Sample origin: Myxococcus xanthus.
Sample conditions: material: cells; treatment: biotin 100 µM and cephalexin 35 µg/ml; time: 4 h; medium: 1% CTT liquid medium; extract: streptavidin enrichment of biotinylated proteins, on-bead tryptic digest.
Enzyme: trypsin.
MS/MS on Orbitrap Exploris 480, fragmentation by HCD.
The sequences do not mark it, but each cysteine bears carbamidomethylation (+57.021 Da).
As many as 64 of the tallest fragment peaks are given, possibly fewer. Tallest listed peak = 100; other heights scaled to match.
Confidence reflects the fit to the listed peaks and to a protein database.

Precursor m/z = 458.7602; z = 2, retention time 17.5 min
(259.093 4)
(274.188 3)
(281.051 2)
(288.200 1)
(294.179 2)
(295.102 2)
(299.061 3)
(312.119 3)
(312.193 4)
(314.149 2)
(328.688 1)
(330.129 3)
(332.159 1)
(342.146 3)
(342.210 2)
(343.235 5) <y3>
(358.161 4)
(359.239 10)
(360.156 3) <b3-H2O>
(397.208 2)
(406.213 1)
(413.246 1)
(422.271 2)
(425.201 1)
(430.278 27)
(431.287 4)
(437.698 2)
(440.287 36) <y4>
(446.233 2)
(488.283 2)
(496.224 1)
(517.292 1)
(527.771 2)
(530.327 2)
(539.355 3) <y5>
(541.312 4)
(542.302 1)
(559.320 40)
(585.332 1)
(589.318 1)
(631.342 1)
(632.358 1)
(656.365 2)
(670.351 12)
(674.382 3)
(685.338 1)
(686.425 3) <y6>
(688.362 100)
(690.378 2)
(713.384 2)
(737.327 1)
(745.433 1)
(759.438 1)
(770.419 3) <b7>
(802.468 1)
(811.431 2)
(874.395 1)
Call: ETFVPPVK
Match probability: 99%
Alternatives: none found
Modifications: none; Precursor error: -0.8 ppm; Backbone bonds with an ion: 5 of 7; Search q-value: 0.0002; Neutral mass: 915.506 Da